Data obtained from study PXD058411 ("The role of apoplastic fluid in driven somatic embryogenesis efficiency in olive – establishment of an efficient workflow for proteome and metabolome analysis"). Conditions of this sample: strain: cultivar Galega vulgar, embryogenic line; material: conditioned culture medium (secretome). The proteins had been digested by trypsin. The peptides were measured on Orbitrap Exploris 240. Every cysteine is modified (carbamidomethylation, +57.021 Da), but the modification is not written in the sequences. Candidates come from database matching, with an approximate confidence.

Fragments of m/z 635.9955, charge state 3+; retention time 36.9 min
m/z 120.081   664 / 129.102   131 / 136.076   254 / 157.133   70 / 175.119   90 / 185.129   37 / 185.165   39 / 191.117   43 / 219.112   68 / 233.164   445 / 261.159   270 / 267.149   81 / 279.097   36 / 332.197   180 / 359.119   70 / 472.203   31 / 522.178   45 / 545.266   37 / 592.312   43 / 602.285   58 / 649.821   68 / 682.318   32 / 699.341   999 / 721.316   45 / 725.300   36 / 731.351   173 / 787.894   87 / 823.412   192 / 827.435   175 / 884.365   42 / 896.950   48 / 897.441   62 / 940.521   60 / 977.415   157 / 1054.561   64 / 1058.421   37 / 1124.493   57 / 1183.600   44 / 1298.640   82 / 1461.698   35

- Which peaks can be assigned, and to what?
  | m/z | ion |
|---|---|
| 175.119 | y1+ +R |
| 545.266 | y5+ |
| 602.285 | y6+ +G |
| 699.341 | y7+ +P |
| 827.435 | y8+ +K |
| 940.521 | y9+ +L |
| 1054.561 | y10+ +N |
| 1183.600 | y11+ +E |
| 592.312 | y11++ |
| 1298.640 | y12+ +D |
| 649.821 | y12++ |
| 1461.698 | y13+ +Y |
| 731.351 | y13++ |
| 787.894 | y14++ +L |
| 823.412 | y15++ +A |
| 896.950 | y16++ +F |
| 261.159 | b2+ +IF |
| 332.197 | b3+ +A |
| 682.318 | y7-NH3+ |
| 233.164 | a2+ |
| 157.133 | AL-CO internal |
| 185.129 | AL internal |
| 191.117 | FA-CO internal |
| 219.112 | FA internal |
| 279.097 | YD internal |
| 359.119 | DEN internal |
| 472.203 | DENL internal |
| 522.178 | YDEN internal |
| 120.081 | imm F |
| 136.076 | imm Y |

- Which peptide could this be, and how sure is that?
  IFALYDENLKPGPGSER - 0.99

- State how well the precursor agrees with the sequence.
  The calculated m/z is 635.9950, so the error is +0.8 ppm.

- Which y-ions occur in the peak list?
  y1, y5, y6, y7, y8, y9, y10, y11, y12, y13, y14, y15 and y16.

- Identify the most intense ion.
  At m/z 699.341 the ion is y7+, which denotes the last 7 residues (PGPGSER), charge 1+.

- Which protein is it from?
  glucan endo-1,3-beta-D-glucosidase (OLEA9_A035282, A0A8S0Q9V1), residues 312 to 328; it is shared, with other genes numbering 1.